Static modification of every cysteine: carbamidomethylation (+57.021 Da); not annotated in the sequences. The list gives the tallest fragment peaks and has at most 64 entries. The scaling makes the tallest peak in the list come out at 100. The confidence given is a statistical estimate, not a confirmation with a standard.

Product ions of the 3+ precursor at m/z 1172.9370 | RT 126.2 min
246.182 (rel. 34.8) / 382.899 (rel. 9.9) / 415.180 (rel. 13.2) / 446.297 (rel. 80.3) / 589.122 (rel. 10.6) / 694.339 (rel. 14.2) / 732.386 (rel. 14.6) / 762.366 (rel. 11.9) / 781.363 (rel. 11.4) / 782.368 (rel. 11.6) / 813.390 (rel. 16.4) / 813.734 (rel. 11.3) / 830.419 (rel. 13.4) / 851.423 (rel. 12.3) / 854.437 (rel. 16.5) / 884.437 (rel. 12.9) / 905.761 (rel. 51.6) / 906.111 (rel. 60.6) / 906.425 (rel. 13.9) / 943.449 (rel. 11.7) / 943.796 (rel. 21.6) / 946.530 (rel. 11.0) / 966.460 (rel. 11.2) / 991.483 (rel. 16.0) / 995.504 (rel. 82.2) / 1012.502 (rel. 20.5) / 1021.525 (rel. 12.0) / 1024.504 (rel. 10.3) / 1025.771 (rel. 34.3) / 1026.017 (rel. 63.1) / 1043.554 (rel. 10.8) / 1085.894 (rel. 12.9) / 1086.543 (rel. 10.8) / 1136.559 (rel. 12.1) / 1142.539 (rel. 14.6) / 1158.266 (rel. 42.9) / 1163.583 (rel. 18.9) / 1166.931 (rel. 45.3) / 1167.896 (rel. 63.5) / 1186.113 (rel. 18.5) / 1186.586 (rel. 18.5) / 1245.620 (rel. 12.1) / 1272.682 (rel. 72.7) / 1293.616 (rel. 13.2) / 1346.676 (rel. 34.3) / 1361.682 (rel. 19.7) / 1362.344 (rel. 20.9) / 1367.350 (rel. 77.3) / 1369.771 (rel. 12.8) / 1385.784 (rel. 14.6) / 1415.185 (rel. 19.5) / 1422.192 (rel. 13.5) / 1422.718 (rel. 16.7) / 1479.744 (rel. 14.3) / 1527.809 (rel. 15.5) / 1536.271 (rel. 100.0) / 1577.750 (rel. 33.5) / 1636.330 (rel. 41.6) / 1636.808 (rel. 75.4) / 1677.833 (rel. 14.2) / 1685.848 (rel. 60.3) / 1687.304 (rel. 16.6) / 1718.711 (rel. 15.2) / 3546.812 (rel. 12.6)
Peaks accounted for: 246.182 (y2), 446.297 (y4), 762.366 (b7-H2O), 854.437 (b16²⁺), 995.504 (b19²⁺), 1136.559 (b22²⁺), 1166.931 (parent-H2O³⁺), 1186.113 (b23²⁺), 1422.192 (b27²⁺), 1527.809 (y14), 1536.271 (b29²⁺), 1577.750 (b30-H2O²⁺), 1636.330 (b31²⁺), 1685.848 (b32²⁺)
Suggested sequence: YVSSLTEEISRRGAGTPGQPGQVSQQELDTVVK
Match probability: 0.90
Formula: C149H246N44O54
Cleavages seen: 8 of 32
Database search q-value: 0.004
Taxon: Mus musculus

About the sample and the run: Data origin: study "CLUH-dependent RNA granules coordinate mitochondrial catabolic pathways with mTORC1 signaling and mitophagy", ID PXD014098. The sample was obtained from Mus musculus. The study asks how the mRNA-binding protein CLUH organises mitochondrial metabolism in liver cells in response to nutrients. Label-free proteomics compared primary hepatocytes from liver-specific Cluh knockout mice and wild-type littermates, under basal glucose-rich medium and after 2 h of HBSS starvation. Sample details: material: primary hepatocytes; genotype: liver-specific Cluh knockout. enzyme=trypsin. Mass spectrometer: Q Exactive. Fragmentation method: HCD.